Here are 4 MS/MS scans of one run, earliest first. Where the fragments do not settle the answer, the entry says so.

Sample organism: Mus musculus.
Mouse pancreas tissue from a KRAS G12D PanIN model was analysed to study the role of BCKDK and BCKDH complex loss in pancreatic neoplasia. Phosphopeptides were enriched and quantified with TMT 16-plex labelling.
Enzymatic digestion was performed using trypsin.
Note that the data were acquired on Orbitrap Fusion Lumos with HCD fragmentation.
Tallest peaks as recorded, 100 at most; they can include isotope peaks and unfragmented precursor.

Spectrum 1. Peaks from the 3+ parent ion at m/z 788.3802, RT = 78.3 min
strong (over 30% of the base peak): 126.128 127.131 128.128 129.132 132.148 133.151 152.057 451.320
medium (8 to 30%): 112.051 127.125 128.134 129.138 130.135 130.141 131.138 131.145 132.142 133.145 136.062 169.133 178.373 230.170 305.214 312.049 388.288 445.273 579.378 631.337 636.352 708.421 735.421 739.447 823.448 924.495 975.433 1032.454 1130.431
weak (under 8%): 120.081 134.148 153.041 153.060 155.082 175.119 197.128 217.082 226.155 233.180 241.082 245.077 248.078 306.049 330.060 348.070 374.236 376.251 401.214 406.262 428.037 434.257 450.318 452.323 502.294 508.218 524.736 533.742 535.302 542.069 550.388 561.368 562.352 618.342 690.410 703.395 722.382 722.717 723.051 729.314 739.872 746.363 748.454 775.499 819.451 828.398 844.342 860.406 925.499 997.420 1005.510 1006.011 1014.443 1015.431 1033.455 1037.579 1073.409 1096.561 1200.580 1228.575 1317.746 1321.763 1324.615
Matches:
#1 [TMTpro]-S[Phospho]AGEDNDGPVLTDEQK[TMTpro], very high, 99%
PTMs: a TMTpro tag on the N-terminus, phosphorylation on S1 and a TMTpro tag on K16
Monoisotopic mass: 2362.1187 Da
Share of listed intensity explained: 62%
Protein's organism: Mus musculus
Assignments:
* 126.128 = tag reporter
* 127.125 = tag reporter
* 127.131 = tag reporter
* 128.128 = tag reporter
* 128.134 = tag reporter
* 129.132 = tag reporter
* 129.138 = tag reporter
* 130.135 = tag reporter
* 130.141 = tag reporter
* 131.138 = tag reporter
* 131.145 = tag reporter
* 132.142 = tag reporter
* 132.148 = tag reporter
* 133.145 = tag reporter
* 133.151 = tag reporter
* 134.148 = tag reporter
* 305.214 = intact tag
* 445.273 = b2-H3PO4
* 451.320 = y1
* 452.323 = y1 isotope
* 502.294 = b3-H3PO4
* 561.368 = y2-H2O
* 562.352 = y2-NH3
* 579.378 = y2
* 631.337 = b4-H3PO4
* 690.410 = y3-H2O
* 708.421 = y3
* 729.314 = b4
* 746.363 = b5-H3PO4
* 823.448 = y4
* 844.342 = b5
* 860.406 = b6-H3PO4
* 924.495 = y5
* 925.499 = y5 isotope
* 975.433 = b7-H3PO4
* 1032.454 = b8-H3PO4
* 1033.455 = b8-H3PO4 isotope
* 1037.579 = y6
* 1073.409 = b7
* 1130.431 = b8
* 1228.575 = b10-H3PO4

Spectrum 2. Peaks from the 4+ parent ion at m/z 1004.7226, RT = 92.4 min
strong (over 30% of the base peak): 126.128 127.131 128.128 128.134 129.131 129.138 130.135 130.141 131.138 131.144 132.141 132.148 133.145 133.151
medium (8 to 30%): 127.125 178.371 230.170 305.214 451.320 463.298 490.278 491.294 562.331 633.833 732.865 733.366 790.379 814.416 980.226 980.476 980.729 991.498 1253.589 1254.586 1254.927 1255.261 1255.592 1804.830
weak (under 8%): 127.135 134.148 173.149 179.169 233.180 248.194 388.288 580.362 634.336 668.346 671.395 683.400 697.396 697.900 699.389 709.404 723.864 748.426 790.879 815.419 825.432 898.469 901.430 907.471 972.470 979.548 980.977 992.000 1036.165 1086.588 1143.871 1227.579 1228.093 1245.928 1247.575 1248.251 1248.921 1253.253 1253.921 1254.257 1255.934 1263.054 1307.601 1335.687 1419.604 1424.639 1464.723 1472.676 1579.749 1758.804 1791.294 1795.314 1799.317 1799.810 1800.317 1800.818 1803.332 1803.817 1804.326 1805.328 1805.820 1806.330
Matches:
#1 [TMTpro]-WAHDK[TMTpro]FSGEEGEIEDDES[Phospho]GTENREEK[TMTpro], high, 90%
#2 [TMTpro]-WAHDK[TMTpro]FSGEEGEIEDDESGT[Phospho]ENREEK[TMTpro], very low, 10%
The fragments leave the site open.
PTMs: a TMTpro tag on the N-terminus, a TMTpro tag on K5, phosphorylation on S18 and a TMTpro tag on K26
Monoisotopic mass: 4014.8578 Da
Share of listed intensity explained: 81%
Protein's organism: Mus musculus
Assignments (best match):
* 126.128 = tag reporter
* 127.125 = tag reporter
* 127.131 = tag reporter
* 127.135 = tag reporter
* 128.128 = tag reporter
* 128.134 = tag reporter
* 129.131 = tag reporter
* 129.138 = tag reporter
* 130.135 = tag reporter
* 130.141 = tag reporter
* 131.138 = tag reporter
* 131.144 = tag reporter
* 132.141 = tag reporter
* 132.148 = tag reporter
* 133.145 = tag reporter
* 133.151 = tag reporter
* 134.148 = tag reporter
* 305.214 = intact tag
* 451.320 = y1
* 463.298 = a1
* 490.278 = y5(2+)
* 491.294 = b1
* 562.331 = b2
* 580.362 = y2
* 633.833 = y8(2+)
* 634.336 = y8(2+) isotope
* 668.346 = y9-H3PO4(2+)
* 671.395 = a3
* 697.396 = b6(2+)
* 697.900 = b6(2+) isotope
* 699.389 = b3
* 709.404 = y3
* 732.865 = y10-H3PO4(2+)
* 733.366 = y10-H3PO4(2+) isotope
* 790.379 = y11-H3PO4(2+)
* 790.879 = y11-H3PO4(2+) isotope
* 814.416 = b4
* 815.419 = b4 isotope
* 825.432 = b9-NH3(2+)
* 898.469 = b10(2+)
* 979.548 = y5
* 980.226 = precursor-H3PO4(4+)
* 980.476 = precursor-H3PO4(4+) isotope
* 980.729 = precursor-H3PO4(4+) 2nd isotope
* 980.977 = precursor-H3PO4(4+) 3rd isotope
* 991.498 = b12(2+)
* 992.000 = b12(2+) isotope
* 1227.579 = b16(2+)
* 1263.054 = y20-H3PO4(2+)
* 1335.687 = y9-H3PO4
* 1464.723 = y10-H3PO4
* 1579.749 = y11-H3PO4

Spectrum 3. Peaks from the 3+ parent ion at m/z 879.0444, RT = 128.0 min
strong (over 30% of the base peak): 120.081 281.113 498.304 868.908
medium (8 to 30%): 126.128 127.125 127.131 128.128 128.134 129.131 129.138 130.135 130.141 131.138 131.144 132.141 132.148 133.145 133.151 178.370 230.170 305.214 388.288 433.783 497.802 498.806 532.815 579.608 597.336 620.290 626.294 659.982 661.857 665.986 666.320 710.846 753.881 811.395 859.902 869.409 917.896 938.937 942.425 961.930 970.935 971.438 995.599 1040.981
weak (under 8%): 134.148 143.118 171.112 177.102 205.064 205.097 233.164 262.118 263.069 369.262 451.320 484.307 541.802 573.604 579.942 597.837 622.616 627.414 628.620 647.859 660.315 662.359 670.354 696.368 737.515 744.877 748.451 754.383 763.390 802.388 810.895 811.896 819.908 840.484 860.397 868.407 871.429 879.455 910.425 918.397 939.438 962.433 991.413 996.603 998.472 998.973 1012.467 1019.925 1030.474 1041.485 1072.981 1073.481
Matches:
#1 [TMTpro]-K[TMTpro]EEEDDY[Phospho]EAASDFY[Phospho]R, very low, 35%
#2 [TMTpro]-K[TMTpro]EEEDDY[Phospho]EAAS[Phospho]DFYR, very low, 10%
#3 none of these, low, 55%
The fragments leave the site open.
Assignments (best match):
* 120.081 = imm(F)
* 126.128 = tag reporter
* 127.125 = tag reporter
* 127.131 = tag reporter
* 128.128 = tag reporter
* 128.134 = tag reporter
* 129.131 = tag reporter
* 129.138 = tag reporter
* 130.135 = tag reporter
* 130.141 = tag reporter
* 131.138 = tag reporter
* 131.144 = tag reporter
* 132.141 = tag reporter
* 132.148 = tag reporter
* 133.145 = tag reporter
* 133.151 = tag reporter
* 134.148 = tag reporter
* 305.214 = intact tag
* 369.262 = b1(2+)
* 433.783 = b2(2+)
* 498.304 = b3(2+)
* 498.806 = b3(2+) isotope
* 737.515 = b1
* 995.599 = b3
* 996.603 = b3 isotope

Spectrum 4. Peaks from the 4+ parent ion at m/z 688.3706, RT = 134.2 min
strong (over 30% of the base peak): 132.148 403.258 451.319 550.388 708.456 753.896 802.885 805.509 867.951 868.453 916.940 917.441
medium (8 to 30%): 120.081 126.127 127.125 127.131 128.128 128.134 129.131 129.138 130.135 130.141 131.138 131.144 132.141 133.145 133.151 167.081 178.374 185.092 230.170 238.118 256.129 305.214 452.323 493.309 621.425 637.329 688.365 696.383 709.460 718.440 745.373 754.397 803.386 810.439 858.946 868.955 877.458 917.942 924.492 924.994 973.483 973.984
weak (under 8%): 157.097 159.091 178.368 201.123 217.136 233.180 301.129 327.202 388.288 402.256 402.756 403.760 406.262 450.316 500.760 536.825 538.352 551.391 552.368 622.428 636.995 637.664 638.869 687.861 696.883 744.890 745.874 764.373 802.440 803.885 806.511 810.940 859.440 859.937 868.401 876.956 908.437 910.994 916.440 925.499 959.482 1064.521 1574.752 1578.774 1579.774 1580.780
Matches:
#1 [TMTpro]-TLQRLS[Phospho]SGFDDIDLPSAVK[TMTpro], high, 95%
PTMs: a TMTpro tag on the N-terminus, phosphorylation on S6 and a TMTpro tag on K19
Monoisotopic mass: 2749.4549 Da
Share of listed intensity explained: 85%
Protein's organism: Mus musculus
Assignments:
* 120.081 = imm(F)
* 126.127 = tag reporter
* 127.125 = tag reporter
* 127.131 = tag reporter
* 128.128 = tag reporter
* 128.134 = tag reporter
* 129.131 = tag reporter
* 129.138 = tag reporter
* 130.135 = tag reporter
* 130.141 = tag reporter
* 131.138 = tag reporter
* 131.144 = tag reporter
* 132.141 = tag reporter
* 132.148 = tag reporter
* 133.145 = tag reporter
* 133.151 = tag reporter
* 157.097 = int PS-CO
* 167.081 = int PS-H2O
* 185.092 = int PS
* 238.118 = int PSA-H2O
* 256.129 = int PSA
* 305.214 = intact tag
* 402.256 = b4(2+)
* 402.756 = b4(2+) isotope
* 403.258 = y5(2+)
* 403.760 = y5(2+) isotope
* 406.262 = b1
* 451.319 = y1
* 452.323 = y1 isotope
* 493.309 = b6-H3PO4(2+)
* 536.825 = b7-H3PO4(2+)
* 550.388 = y2
* 551.391 = y2 isotope
* 621.425 = y3
* 622.428 = y3 isotope
* 638.869 = b9-H3PO4(2+)
* 688.365 = precursor(4+)
* 696.383 = b10-H3PO4(2+)
* 696.883 = b10-H3PO4(2+) isotope
* 708.456 = y4
* 709.460 = y4 isotope
* 745.373 = b10(2+)
* 745.874 = b10(2+) isotope
* 753.896 = b11-H3PO4(2+)
* 754.397 = b11-H3PO4(2+) isotope
* 802.885 = b11(2+)
* 803.386 = b11(2+) isotope
* 803.885 = b11(2+) 2nd isotope
* 805.509 = y5
* 806.511 = y5 isotope
* 810.439 = b12-H3PO4(2+)
* 810.940 = b12-H3PO4(2+) isotope
* 867.951 = b13-H3PO4(2+)
* 868.453 = b13-H3PO4(2+) isotope
* 868.955 = b13-H3PO4(2+) 2nd isotope
* 916.940 = b13(2+)
* 917.441 = b13(2+) isotope
* 917.942 = b13(2+) 2nd isotope
* 924.492 = b14-H3PO4(2+)
* 924.994 = b14-H3PO4(2+) isotope
* 925.499 = b14-H3PO4(2+) 2nd isotope
* 973.483 = b14(2+)
* 973.984 = b14(2+) isotope